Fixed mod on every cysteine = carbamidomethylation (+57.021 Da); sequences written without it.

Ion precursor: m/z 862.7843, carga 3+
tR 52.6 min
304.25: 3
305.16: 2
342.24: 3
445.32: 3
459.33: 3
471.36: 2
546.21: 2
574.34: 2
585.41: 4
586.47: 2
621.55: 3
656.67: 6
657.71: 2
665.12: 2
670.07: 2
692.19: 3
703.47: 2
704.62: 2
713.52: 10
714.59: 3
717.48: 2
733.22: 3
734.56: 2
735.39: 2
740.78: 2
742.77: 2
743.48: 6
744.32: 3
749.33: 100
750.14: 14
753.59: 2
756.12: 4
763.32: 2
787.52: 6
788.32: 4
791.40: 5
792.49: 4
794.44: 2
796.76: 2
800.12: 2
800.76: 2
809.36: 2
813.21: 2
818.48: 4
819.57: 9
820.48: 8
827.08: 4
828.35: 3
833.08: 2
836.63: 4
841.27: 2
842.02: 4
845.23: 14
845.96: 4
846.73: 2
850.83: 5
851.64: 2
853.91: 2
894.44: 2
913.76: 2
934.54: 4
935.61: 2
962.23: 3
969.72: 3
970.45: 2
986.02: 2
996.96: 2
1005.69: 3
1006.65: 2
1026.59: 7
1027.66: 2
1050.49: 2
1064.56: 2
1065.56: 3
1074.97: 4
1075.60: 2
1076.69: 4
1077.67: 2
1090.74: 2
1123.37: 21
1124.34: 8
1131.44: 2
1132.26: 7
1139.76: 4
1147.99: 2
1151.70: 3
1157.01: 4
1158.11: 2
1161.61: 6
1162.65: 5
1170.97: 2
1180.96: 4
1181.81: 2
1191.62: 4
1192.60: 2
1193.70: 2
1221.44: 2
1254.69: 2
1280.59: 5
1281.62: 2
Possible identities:
- LLDPPLHEFVPHDAAAQFELAQK: 99%
Monoisotopic mass: 2585.3278 Da
Precursor mass error: +1.3 ppm
Bond coverage: 7 of 22
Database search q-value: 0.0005
Taxon: Trypanosoma brucei
Peak labels:
ion	m/z
b3	342.24
y4	459.33
y13^2+	713.52
y6	735.39
y20^3+	749.33
y22-17^3+ or y22-18^3+	819.57
y8	934.54
y8 isotope	935.61
y10	1076.69
y10 isotope	1077.67
y20^2+	1123.37
b10	1161.61
b10 isotope	1162.65
y11	1191.62
y11 isotope	1192.60

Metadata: The origin of the sample is Trypanosoma brucei brucei TREU927. Sample details: strain: TREU927; material: affinity-purified mitoribosomal small subunit assembly intermediate. Digestion was done with trypsin. The experiment used LTQ Orbitrap Elite as its mass spectrometer. Fragment tolerance: 0.5 m/z.